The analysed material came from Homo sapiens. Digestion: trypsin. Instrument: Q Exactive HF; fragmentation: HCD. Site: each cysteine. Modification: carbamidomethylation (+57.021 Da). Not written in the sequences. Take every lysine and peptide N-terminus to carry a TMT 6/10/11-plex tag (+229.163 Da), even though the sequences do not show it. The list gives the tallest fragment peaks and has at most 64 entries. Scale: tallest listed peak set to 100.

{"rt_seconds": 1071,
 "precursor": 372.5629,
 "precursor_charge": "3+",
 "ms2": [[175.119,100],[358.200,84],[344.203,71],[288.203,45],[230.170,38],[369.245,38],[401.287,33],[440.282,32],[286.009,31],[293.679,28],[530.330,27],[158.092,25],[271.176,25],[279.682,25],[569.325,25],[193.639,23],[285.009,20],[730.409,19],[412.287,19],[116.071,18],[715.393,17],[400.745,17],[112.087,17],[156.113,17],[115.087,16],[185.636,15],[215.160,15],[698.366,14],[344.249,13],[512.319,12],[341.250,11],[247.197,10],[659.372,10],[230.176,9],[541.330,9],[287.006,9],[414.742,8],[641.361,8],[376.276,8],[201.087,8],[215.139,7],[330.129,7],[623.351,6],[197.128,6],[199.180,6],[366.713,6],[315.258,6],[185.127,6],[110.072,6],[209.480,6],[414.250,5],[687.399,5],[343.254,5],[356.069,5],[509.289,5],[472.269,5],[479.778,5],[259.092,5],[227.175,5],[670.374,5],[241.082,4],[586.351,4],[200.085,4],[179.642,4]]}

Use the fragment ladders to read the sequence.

The neutral mass of the precursor (m/z 372.5629, 3+) is 1114.667 Da.

The y series is read from the C-terminus and starts from water plus a proton (19.018):
y1 175.119: +156.101 = R
y2 288.203: +113.084 = L/I
y3 401.287: +113.084 = L/I
y4 530.330: +129.043 = E
y5 659.372: +129.042 = E
y6 730.409: +71.037 = A
From: last y ion; to: whole peptide (MH+); difference: 385.27 = R with the terminal +229.16

b series, N-terminal end first, starting from the mass of a proton (1.007):
b 586.351: +585.344 = a gap, not read here
b 715.393: +129.042 = E
Gap from the last b ion to MH+ - H2O: 382.27 = a gap, not read here

The matching peptide is RAEEILR; 1114.666 Da is its calculated mass. The steps do not tell L from I, so the letters chosen there are not shown by the ladders.

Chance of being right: 0.99
Assignments: 175.119: y(1), 358.200: b(4)++, 288.203: y(2), 230.170: tag ion, 401.287: y(3), 440.282: b(2)-NH3, 293.679: b(3)++, 530.330: y(4), 158.092: y(1)-NH3, 271.176: y(2)-NH3, 569.325: b(3)-NH3, 193.639: b(1)++, 730.409: y(6), 715.393: b(4), 112.087: Imm-R-NH3, 698.366: b(4)-NH3, 512.319: y(4)-H2O, 659.372: y(5), 414.742: b(5)++, 641.361: y(5)-H2O, 201.087: internal AE, 330.129: internal AEE, 199.180: internal IL-CO, 687.399: a(4), 259.092: internal EE, 227.175: internal IL, 241.082: internal EE-H2O, 586.351: b(3)